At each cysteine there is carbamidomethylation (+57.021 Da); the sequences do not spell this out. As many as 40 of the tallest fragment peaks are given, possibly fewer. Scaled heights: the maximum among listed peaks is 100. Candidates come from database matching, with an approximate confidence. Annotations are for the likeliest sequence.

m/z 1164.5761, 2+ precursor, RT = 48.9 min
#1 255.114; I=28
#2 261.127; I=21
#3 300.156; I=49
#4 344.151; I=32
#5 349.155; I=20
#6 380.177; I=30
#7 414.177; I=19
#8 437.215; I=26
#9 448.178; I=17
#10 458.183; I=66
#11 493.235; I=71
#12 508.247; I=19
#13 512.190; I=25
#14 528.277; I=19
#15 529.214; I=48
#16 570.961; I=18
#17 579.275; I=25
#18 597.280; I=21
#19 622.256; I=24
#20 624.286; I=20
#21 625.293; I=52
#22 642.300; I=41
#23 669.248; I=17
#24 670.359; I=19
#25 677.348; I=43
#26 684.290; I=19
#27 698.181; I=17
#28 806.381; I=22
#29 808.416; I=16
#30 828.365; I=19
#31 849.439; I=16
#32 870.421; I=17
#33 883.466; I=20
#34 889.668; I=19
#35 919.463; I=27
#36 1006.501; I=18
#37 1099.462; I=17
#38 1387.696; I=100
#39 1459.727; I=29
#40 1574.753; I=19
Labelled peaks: b3+ (300.156), DLND internal (458.183), y5+ (493.235), b6-H2O+ (624.286), b6+ (642.300), y7+ (677.348), y8+ (806.381), b8+ (870.421), y9+ (919.463), y10+ (1006.501), y14+ (1387.696)
Best candidate: AIDLNDIDAPNGLSIEAISSSGR (probable, 90%)
Formula: C97H162N28O38; Monoisotopic mass: 2327.1605 Da; Mass error: -9.8 ppm; Intensity explained: 41%; Cleavages seen: 9 of 22; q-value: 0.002; Protein: VWFD domain-containing protein (A0A516EZ61); Position in protein: 334-356; Organism: Amphora coffeiformis

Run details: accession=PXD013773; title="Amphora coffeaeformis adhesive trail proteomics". Sampled organism(s): Amphora coffeiformis. Sample conditions: material: adhesive trail material; extract: purified HMW component; treatment: anhydrous HF; method: Impact HD QTOF, 60 min gradient. Digest: trypsin.